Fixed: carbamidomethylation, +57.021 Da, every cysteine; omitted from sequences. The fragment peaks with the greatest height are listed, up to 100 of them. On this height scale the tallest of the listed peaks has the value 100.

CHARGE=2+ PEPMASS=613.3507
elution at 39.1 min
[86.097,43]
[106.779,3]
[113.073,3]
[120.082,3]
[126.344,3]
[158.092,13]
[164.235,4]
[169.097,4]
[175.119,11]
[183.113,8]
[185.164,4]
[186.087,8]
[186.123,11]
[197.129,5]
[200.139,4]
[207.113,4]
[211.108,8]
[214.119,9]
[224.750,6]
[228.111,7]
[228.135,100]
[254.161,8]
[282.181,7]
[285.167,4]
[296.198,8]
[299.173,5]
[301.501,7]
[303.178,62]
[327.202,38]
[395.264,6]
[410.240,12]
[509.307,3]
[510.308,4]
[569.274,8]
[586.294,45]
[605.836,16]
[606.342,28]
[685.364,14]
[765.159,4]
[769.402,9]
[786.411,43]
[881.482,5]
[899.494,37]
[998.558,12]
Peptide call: INVLTVPADQR
Estimated probability: 99%
PTMs: none
Chemical formula: C53H92N16O17
Calculated mass: 1224.6826 Da
Precursor mass error: +3.4 ppm
Explained intensity: 74%
Backbone bonds with an ion: 7 of 10
Precursor neutral mass: 1224.687 Da
Annotation: 86.097 is imm L/I, 158.092 is y1-NH3, 169.097 is internal PA, 175.119 is y1, 186.123 is internal NV-CO, 197.129 is internal VP, 200.139 is a2, 211.108 is b2-NH3, 214.119 is internal NV, 228.135 is b2, 285.167 is y2-H2O, 303.178 is y2, 327.202 is b3, 569.274 is y5-NH3, 586.294 is y5, 685.364 is y6, 786.411 is y7, 881.482 is y8-H2O, 899.494 is y8, 998.558 is y9

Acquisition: Sample source (organism): Streptomyces peucetius subsp. caesius. Biomass lysed in SDS buffer, chloroform-methanol precipitation, RapiGest, DTT/iodoacetamide, trypsin digestion, StageTip C18 desalting; nanoLC (HSS T3 C18) on Q Exactive HF, positive DDA, MaxQuant LFQ. Protease: trypsin. Acquisition details: instrument Q Exactive HF, fragmentation HCD.